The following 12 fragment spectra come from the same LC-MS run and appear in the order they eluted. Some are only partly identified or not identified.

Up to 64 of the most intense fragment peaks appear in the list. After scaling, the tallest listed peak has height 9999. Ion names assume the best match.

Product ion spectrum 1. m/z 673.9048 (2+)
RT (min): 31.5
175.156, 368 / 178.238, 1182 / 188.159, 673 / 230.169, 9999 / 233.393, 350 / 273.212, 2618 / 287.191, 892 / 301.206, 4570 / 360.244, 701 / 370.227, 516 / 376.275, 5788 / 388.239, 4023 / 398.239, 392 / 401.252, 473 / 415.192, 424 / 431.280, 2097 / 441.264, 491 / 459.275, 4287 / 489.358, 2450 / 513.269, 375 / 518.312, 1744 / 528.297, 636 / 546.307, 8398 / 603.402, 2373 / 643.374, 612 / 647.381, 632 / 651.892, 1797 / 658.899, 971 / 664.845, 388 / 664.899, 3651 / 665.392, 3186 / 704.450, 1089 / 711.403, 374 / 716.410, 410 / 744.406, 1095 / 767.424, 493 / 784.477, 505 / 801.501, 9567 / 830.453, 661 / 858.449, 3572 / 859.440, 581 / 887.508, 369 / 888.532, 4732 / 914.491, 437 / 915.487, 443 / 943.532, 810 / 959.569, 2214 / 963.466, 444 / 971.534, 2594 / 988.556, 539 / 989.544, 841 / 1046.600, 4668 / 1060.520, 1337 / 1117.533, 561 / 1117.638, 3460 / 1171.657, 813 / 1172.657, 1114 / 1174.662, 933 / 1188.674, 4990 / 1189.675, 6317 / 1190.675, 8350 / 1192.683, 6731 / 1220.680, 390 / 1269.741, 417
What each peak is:
m/z 376.275: y1
m/z 489.358: y2
m/z 603.402: y3
m/z 704.450: y4
m/z 801.501: y5
m/z 401.252: y5++
m/z 888.532: y6
m/z 959.569: y7
m/z 1046.600: y8
m/z 301.206: b1
m/z 388.239: b2
m/z 459.275: b3
m/z 546.307: b4
m/z 744.406: b6
m/z 858.449: b7
m/z 971.534: b8
m/z 784.477: y5-NH3
m/z 370.227: b2-H2O
m/z 441.264: b3-H2O
m/z 528.297: b4-H2O
m/z 273.212: a1
m/z 360.244: a2
m/z 431.280: a3
m/z 518.312: a4
m/z 716.410: a6
m/z 830.453: a7
m/z 943.532: a8
m/z 664.899: parent-H2O++
m/z 665.392: parent-NH3++
m/z 230.169: whole tag
Matches:
1) (tmt)-ASASPTNLK(tmt) [0.99]
Protein: Citrate synthase (CS, A0ABI7ZYG6)

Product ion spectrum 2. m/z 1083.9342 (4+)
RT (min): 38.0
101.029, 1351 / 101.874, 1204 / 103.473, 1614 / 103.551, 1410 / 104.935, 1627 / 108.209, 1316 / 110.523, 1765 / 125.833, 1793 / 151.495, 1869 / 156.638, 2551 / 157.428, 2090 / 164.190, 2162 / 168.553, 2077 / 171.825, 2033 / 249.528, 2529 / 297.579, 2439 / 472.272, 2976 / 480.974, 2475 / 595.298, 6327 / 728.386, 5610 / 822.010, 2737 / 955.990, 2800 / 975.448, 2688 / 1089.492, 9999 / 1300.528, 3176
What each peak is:
m/z 595.298: y5
m/z 1300.528: y11
m/z 472.272: b2
m/z 728.386: b4
m/z 975.448: b6
m/z 1089.492: b7
Matches:
1) (tmt)-NQQQC(cam)SNPC(cam)SEFNGGC(cam)SHIC(cam)APGPN(deam)GAEC(cam)QC(cam)PHEGR via the M+1 peak [0.45]
2) (tmt)-NQQQC(cam)SNPC(cam)SEFN(deam)GGC(cam)SHIC(cam)APGPNGAEC(cam)QC(cam)PHEGR via the M+1 peak [0.10]

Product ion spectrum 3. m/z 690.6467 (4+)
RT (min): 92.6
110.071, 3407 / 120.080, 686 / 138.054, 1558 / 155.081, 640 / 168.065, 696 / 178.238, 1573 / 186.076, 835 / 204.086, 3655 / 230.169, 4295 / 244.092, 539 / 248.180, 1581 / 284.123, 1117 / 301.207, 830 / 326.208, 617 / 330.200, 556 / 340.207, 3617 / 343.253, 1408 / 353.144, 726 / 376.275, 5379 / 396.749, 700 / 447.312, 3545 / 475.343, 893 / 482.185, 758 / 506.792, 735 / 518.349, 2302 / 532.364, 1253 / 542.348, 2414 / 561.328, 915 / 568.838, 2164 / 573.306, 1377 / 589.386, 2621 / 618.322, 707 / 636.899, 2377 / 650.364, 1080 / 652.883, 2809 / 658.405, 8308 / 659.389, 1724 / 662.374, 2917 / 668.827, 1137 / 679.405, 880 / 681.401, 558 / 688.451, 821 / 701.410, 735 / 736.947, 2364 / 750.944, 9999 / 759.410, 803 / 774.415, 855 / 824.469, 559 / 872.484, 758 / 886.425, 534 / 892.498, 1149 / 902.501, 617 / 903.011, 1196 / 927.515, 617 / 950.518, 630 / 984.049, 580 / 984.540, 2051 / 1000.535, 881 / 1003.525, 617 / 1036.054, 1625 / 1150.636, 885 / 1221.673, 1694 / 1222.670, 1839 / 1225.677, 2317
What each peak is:
m/z 376.275: y1
m/z 447.312: y2
m/z 518.349: y3
m/z 589.386: y4
m/z 688.451: y5
m/z 568.838: b6++
m/z 652.883: b8++
m/z 701.410: b9++
m/z 750.944: b10++
m/z 892.498: b13++
m/z 1000.535: b15++
m/z 1036.054: b16++
m/z 284.123: int. PGE
m/z 120.080: F immonium
m/z 230.169: whole tag
Matches:
1) (tmt)-TETFAK(tmt)PAPVPGESEAVAAAK(tmt) via the M+1 peak [0.99]
Protein: General vesicular transport factor p115 (USO1, A0ABI7X9N0)

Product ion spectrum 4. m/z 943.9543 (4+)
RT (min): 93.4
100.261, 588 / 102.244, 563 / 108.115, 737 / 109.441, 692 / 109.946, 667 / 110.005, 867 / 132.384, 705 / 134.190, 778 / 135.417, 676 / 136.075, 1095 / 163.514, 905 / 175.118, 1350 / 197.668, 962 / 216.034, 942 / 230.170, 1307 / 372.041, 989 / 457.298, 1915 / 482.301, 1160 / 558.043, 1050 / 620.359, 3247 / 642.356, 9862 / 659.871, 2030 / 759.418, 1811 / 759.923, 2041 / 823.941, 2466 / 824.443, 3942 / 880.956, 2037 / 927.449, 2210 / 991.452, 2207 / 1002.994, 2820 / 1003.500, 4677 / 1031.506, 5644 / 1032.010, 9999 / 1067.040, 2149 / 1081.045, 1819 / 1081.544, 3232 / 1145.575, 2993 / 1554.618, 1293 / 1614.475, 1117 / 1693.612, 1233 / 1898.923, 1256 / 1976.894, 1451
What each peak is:
m/z 175.118: y1
m/z 642.356: y5
m/z 991.452: y8
m/z 457.298: b3
m/z 620.359: b4
m/z 659.871: b8++
m/z 759.418: b10++
m/z 823.941: b11++
m/z 880.956: b12++
m/z 1002.994: b14++
m/z 1031.506: b15++
m/z 1081.045: b16++
m/z 927.449: y8-CH4SO
m/z 136.075: Y immonium
m/z 230.170: whole tag
m/z 759.923: b10++ iso1
m/z 824.443: b11++ iso1
m/z 1003.500: b14++ iso1
m/z 1032.010: b15++ iso1
m/z 1081.544: b16++ iso1
Matches:
1) (tmt)-AGVYPEK(tmt)DQAENEDGVQENTFSM(ox)DPQLER via the M+2 peak [0.90]
Protein: dynamin GTPase (DNM2, A0ABI8AL26)

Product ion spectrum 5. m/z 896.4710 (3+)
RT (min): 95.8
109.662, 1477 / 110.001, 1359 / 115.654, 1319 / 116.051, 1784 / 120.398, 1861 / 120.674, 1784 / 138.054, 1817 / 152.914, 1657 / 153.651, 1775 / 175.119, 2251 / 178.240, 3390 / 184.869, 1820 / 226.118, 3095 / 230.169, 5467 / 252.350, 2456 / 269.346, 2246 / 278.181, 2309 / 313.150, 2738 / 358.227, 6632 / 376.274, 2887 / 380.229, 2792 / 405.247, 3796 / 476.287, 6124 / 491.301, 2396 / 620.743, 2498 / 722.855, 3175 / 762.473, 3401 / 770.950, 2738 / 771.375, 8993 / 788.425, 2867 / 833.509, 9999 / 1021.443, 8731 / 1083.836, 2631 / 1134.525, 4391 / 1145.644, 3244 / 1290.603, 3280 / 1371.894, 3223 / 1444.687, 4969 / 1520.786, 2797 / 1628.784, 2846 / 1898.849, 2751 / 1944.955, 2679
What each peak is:
m/z 175.119: y1
m/z 1021.443: y10
m/z 1134.525: y11
m/z 1290.603: y13
m/z 1444.687: y15
m/z 722.855: y15++
m/z 771.375: y16++
m/z 1628.784: y17
m/z 358.227: b1
m/z 762.473: b5
m/z 833.509: b6
m/z 1145.644: b9
m/z 226.118: int. PQ
m/z 313.150: int. PQS
m/z 405.247: int. PPPL
m/z 476.287: int. PPPLA
m/z 230.169: whole tag
Matches:
1) (tmt)-QPPPLAPQSPPGGVLGSGGSNQQMR via the M+1 peak [0.90]
Protein: WW domain-containing protein (YAP1, A0ABI7YEP7)

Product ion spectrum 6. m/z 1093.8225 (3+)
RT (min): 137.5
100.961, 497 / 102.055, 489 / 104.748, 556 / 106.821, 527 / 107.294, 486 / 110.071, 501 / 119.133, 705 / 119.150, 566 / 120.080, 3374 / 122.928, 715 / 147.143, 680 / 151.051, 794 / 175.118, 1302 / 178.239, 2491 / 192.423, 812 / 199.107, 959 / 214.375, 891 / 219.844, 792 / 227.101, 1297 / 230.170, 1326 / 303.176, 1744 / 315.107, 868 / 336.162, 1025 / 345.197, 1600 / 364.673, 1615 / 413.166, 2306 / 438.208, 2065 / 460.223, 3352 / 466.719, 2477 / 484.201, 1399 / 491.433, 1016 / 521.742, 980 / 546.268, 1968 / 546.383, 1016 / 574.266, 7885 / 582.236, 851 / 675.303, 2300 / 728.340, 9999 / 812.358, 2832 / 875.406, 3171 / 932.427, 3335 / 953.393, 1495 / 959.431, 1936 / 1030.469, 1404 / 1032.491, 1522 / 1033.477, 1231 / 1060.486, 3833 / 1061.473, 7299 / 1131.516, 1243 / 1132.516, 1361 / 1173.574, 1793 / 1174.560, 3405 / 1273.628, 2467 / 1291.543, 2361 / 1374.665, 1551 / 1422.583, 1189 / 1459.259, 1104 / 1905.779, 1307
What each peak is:
m/z 175.118: y1
m/z 303.176: y2
m/z 675.303: y5
m/z 812.358: y6
m/z 959.431: y7
m/z 1030.469: y8
m/z 1131.516: y9
m/z 1291.543: y10
m/z 1422.583: y11
m/z 1905.779: y16
m/z 953.393: y16++
m/z 345.197: b1
m/z 460.223: b2
m/z 574.266: b3
m/z 728.340: b5
m/z 875.406: b6
m/z 932.427: b7
m/z 1061.473: b8
m/z 1174.560: b9
m/z 1273.628: b10
m/z 1374.665: b11
m/z 1033.477: a8
m/z 199.107: int. TP
m/z 227.101: int. PE
m/z 413.166: int. PEAD
m/z 484.201: int. PEADA
m/z 102.055: E immonium
m/z 110.071: H immonium
m/z 120.080: F immonium
m/z 230.170: whole tag
m/z 1132.516: y9 iso1
Matches:
1) (tmt)-DDNPGFGQ(deam)LVTPEADAMC(cam)TAFHENEQR [0.95]
Protein: Albumin (ALB, P49064)

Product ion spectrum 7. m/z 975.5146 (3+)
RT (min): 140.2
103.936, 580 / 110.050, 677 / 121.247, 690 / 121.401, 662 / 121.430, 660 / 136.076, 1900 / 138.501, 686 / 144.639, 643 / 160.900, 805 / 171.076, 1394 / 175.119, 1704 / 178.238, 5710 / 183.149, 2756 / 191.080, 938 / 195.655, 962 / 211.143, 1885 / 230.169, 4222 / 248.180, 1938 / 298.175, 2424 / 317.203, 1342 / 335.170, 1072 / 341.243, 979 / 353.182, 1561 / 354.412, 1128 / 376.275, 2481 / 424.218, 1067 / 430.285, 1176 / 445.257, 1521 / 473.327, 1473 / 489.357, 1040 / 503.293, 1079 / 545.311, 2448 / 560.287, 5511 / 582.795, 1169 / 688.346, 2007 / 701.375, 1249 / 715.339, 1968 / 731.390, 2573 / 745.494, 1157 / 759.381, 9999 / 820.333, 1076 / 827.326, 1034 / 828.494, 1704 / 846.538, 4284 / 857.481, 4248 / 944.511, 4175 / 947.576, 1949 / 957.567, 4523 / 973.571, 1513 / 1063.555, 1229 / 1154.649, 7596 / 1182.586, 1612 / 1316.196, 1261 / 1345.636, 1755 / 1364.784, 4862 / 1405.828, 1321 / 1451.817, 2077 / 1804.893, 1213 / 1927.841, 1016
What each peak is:
m/z 175.119: y1
m/z 503.293: y5
m/z 857.481: y9
m/z 944.511: y10
m/z 1154.649: y12
m/z 1364.784: y14
m/z 1451.817: y15
m/z 445.257: b2
m/z 560.287: b3
m/z 688.346: b5
m/z 759.381: b6
m/z 1182.586: b11
m/z 731.390: a6
m/z 183.149: int. PL-CO
m/z 211.143: int. PL
m/z 298.175: int. SPL
m/z 353.182: int. PPGT
m/z 424.218: int. PPGTA
m/z 136.076: Y immonium
m/z 230.169: whole tag
Matches:
1) (tmt)-NTN(deam)AGAPPGTAYQSPLPLSPGSLSAVAR [0.85]
Protein: 2-oxoglutarate dehydrogenase complex component E1 (OGDH, A0ABI7XWC9)

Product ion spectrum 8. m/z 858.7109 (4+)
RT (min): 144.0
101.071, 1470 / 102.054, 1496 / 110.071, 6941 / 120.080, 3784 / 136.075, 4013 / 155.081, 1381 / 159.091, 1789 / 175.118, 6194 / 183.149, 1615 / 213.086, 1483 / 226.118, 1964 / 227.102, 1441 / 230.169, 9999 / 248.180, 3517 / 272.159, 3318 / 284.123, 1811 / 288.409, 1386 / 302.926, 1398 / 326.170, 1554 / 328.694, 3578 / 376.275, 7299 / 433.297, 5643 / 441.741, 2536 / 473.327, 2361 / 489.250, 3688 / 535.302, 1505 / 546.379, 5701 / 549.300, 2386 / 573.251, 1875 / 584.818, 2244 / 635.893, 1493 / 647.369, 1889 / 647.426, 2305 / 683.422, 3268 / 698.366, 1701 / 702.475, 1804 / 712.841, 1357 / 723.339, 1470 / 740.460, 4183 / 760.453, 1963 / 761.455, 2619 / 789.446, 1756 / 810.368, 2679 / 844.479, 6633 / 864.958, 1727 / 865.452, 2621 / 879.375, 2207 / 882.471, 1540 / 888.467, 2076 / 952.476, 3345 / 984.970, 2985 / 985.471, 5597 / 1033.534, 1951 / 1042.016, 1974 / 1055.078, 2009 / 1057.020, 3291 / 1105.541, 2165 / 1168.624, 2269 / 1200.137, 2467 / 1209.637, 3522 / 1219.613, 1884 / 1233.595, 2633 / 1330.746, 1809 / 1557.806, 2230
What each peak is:
m/z 376.275: y1
m/z 433.297: y2
m/z 546.379: y3
m/z 740.460: y5
m/z 489.250: b3
m/z 879.375: b6
m/z 1105.541: b8
m/z 1057.020: b14++
m/z 1233.595: b18++
m/z 102.054: E immonium
m/z 110.071: H immonium
m/z 120.080: F immonium
m/z 230.169: whole tag
Matches:
1) (tmt)-GSN(deam)TC(cam)ELIFEDC(cam)K(tmt)VPAANILGHLGK(tmt) [0.85]
Protein: Isovaleryl-CoA dehydrogenase, mitochondrial (IVD, A0ABI7Y7Z3)

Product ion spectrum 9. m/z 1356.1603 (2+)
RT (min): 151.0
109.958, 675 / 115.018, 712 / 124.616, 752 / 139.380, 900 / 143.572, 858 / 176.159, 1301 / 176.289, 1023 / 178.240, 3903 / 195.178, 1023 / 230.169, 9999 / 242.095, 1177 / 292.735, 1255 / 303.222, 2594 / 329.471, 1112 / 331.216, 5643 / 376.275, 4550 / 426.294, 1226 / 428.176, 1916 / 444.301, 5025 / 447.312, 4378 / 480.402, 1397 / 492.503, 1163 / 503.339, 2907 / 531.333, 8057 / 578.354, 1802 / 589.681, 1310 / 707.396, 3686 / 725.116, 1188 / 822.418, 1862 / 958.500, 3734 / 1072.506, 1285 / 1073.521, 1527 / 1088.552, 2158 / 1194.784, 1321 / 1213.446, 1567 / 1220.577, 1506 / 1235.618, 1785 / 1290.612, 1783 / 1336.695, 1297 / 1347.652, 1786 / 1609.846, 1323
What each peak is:
m/z 376.275: y1
m/z 447.312: y2
m/z 578.354: y3
m/z 707.396: y4
m/z 822.418: y5
m/z 1072.506: y7
m/z 1290.612: y9
m/z 331.216: b1
m/z 444.301: b2
m/z 531.333: b3
m/z 958.500: b7
m/z 426.294: b2-H2O
m/z 303.222: a1
m/z 503.339: a3
m/z 428.176: int. PSQD
m/z 230.169: whole tag
Matches:
1) (tmt)-TLSPSQDEFWAFSYDEMAK(tmt) via the M+1 peak [0.99]
Protein: Lipase A, lysosomal acid type (LIPA, A0ABI7WC50)

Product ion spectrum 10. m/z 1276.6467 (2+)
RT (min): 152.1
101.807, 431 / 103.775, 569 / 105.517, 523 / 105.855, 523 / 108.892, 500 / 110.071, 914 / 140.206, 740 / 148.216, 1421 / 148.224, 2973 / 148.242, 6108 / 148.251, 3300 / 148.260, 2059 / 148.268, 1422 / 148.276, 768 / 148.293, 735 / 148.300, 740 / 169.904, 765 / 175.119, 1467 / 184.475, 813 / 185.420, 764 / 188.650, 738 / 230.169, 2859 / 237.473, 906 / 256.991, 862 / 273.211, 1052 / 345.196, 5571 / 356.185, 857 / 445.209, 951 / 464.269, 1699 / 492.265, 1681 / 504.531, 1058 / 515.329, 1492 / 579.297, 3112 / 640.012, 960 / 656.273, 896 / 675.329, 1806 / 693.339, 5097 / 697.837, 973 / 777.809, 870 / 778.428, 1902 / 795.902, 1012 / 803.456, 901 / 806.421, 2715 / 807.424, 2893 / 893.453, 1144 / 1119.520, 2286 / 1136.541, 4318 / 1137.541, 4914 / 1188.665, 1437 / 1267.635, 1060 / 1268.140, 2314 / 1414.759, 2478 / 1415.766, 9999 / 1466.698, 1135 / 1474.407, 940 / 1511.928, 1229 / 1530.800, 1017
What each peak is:
m/z 175.119: y1
m/z 515.329: y4
m/z 345.196: b1
m/z 492.265: b2
m/z 579.297: b3
m/z 693.339: b4
m/z 806.421: b5
m/z 893.453: b6
m/z 1136.541: b8
m/z 675.329: b4-H2O
m/z 1119.520: b8-NH3
m/z 464.269: a2
m/z 778.428: a5
m/z 1267.635: parent-NH3++
m/z 445.209: int. PEFA
m/z 230.169: whole tag
m/z 807.424: b5 iso1
m/z 1137.541: b8 iso1
m/z 1268.140: parent-NH3++ iso1
Matches:
1) (tmt)-DFSNLSQDPEFAQ(deam)VVELNLR via the M+1 peak [0.60]
2) (tmt)-DFSNLSQ(deam)DPEFAQVVELNLR via the M+1 peak [0.20]
3) (tmt)-DFSNLSQDPEFAQVVELNLR via the M+2 peak [0.05]
Protein: Iron-responsive element-binding protein 1 (ACO1, A0ABI7X6T6)

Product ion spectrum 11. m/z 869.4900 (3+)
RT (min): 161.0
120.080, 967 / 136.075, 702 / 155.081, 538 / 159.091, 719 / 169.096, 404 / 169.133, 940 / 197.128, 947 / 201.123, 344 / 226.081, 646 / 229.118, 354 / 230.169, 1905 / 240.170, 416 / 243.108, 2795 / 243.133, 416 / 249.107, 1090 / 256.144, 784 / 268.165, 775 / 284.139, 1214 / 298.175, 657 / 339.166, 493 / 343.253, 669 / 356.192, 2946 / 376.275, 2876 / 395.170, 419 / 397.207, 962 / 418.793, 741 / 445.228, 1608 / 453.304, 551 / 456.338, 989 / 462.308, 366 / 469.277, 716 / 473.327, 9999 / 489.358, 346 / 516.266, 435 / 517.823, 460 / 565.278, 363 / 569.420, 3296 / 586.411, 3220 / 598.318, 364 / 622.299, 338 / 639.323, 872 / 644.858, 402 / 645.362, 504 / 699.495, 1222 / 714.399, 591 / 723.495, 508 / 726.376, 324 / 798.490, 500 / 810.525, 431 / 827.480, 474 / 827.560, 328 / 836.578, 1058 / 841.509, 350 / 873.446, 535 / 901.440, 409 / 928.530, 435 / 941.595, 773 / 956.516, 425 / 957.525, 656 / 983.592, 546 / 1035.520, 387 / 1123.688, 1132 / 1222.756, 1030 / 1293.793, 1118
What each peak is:
m/z 376.275: y1
m/z 473.327: y2
m/z 586.411: y3
m/z 699.495: y4
m/z 827.560: y5
m/z 941.595: y6
m/z 243.108: b2
m/z 356.192: b3
m/z 469.277: b4
m/z 598.318: b5
m/z 726.376: b6
m/z 873.446: b7
m/z 810.525: y5-NH3
m/z 226.081: b2-NH3
m/z 339.166: b3-NH3
m/z 155.081: int. PG
m/z 243.133: int. IE
m/z 256.144: int. PW-CO
m/z 268.165: int. PGI
m/z 284.139: int. PW
m/z 397.207: int. PGIE
m/z 639.323: int. PWLNQ
m/z 120.080: F immonium
m/z 159.091: W immonium
m/z 230.169: whole tag
Matches:
1) NQLIEQFPGIEPWLNQILPK(tmt) [0.99]
Protein: Malignant T-cell-amplified sequence (MCTS1, A0ABI7XMZ8)

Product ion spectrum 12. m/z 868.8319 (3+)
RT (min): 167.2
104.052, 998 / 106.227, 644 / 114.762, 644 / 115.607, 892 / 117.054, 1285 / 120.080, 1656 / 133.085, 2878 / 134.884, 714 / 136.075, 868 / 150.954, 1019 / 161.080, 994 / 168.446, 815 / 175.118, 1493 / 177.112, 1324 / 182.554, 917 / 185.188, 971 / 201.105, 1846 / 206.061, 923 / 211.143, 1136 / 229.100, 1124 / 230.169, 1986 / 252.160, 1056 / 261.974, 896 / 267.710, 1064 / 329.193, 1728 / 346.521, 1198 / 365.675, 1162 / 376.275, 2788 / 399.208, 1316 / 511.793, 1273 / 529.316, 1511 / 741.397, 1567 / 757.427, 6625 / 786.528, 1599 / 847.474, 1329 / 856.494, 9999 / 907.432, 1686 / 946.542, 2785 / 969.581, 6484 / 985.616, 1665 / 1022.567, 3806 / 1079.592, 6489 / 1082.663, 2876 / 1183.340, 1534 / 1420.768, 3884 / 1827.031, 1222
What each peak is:
m/z 175.118: y1
m/z 329.193: y3
m/z 741.397: y7
m/z 1022.567: y10
m/z 511.793: y10++
m/z 1079.592: y11
m/z 1420.768: y14
m/z 529.316: b3
m/z 757.427: b5
m/z 856.494: b6
m/z 969.581: b7
m/z 1082.663: b8
m/z 201.105: int. PM-CO
m/z 229.100: int. PM
m/z 399.208: int. PMLG
m/z 104.052: M immonium
m/z 230.169: whole tag
Matches:
1) (tmt)-ALDLDVLLTPMLGPALNLNAPGR via the M+1 peak [0.99]
Protein: fatty acid amide hydrolase (FAAH, A0ABI8A8D0)

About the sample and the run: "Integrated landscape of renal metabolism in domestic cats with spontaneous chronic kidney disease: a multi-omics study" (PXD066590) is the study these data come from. Species: Felis catus. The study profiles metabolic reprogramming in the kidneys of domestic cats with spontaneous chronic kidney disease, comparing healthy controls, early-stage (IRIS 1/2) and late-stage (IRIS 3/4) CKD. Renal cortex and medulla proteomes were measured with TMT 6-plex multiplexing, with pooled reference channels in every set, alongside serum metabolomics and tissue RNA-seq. Experimental condition: material: kidney cortex. Enzymatic digestion was performed using trypsin. The mass spectrometer was Orbitrap Fusion Lumos.